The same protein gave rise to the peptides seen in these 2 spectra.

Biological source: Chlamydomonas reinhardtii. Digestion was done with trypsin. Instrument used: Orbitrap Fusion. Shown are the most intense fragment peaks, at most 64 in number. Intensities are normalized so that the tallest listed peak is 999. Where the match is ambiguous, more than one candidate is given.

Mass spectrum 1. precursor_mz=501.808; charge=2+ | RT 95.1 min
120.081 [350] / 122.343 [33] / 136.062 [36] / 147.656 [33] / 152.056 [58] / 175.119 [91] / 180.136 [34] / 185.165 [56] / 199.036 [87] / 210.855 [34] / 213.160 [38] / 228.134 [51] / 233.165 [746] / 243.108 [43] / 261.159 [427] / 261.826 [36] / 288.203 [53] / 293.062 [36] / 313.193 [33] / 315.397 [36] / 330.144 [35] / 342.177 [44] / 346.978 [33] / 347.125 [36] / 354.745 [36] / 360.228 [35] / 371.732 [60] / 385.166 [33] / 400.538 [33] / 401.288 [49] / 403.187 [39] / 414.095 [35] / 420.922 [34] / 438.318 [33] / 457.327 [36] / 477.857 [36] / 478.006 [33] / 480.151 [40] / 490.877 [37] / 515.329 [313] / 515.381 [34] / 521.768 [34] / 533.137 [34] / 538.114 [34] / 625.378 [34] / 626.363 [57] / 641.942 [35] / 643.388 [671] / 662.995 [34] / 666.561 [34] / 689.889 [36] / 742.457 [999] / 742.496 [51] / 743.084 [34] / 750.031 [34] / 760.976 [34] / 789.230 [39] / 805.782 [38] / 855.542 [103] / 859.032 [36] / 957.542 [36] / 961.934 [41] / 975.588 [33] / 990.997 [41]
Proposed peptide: FLVQNILR 99%
Explained peaks:
| m/z | ion |
|---|---|
| 120.081 | Imm-F |
| 175.119 | y1 |
| 185.165 | internal LV-CO |
| 213.160 | internal LV |
| 228.134 | internal VQ |
| 233.165 | a2 |
| 243.108 | internal QN |
| 261.159 | b2 |
| 288.203 | y2 |
| 342.177 | internal VQN |
| 360.228 | b3 |
| 371.732 | y6++ |
| 401.288 | y3 |
| 515.329 | y4 |
| 626.363 | y5-NH3 |
| 643.388 | y5 |
| 742.457 | y6 |
| 855.542 | y7 |

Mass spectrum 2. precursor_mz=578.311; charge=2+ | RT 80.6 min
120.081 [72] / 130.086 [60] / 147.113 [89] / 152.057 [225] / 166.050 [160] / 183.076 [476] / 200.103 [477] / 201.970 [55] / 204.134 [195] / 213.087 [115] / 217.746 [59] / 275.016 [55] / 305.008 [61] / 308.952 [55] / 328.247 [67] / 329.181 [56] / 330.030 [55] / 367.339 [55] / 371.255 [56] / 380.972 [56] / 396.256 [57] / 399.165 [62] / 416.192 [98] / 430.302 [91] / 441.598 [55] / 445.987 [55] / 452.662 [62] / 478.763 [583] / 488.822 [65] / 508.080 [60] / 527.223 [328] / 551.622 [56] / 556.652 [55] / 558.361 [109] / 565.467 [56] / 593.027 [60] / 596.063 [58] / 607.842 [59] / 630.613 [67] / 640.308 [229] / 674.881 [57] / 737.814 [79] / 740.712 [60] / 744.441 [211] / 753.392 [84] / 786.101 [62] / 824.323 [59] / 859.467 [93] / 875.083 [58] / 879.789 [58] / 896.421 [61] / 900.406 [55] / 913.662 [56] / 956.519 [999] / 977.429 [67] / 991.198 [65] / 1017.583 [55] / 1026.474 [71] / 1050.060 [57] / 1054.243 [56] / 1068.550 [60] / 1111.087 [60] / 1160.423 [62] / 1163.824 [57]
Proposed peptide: AQPDWQILGK 99%
Explained peaks:
| m/z | ion |
|---|---|
| 130.086 | y1-NH3 |
| 147.113 | y1 |
| 183.076 | b2-NH3 |
| 200.103 | b2 |
| 204.134 | y2 |
| 213.087 | internal PD |
| 399.165 | internal PDW |
| 430.302 | y4 |
| 478.763 | y8++ |
| 527.223 | internal QPDW |
| 558.361 | y5 |
| 640.308 | internal PDWQI |
| 744.441 | y6 |
| 753.392 | internal PDWQIL |
| 859.467 | y7 |
| 956.519 | y8 |

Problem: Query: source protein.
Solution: isoleucine--tRNA ligase (CHLRE_16g651750v5, A8J9F3).

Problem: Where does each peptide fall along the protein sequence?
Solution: FLVQNILR (686-693), AQPDWQILGK (914-923).

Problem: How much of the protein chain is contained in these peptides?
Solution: Residue count: 18 covered of 1177 total (2%).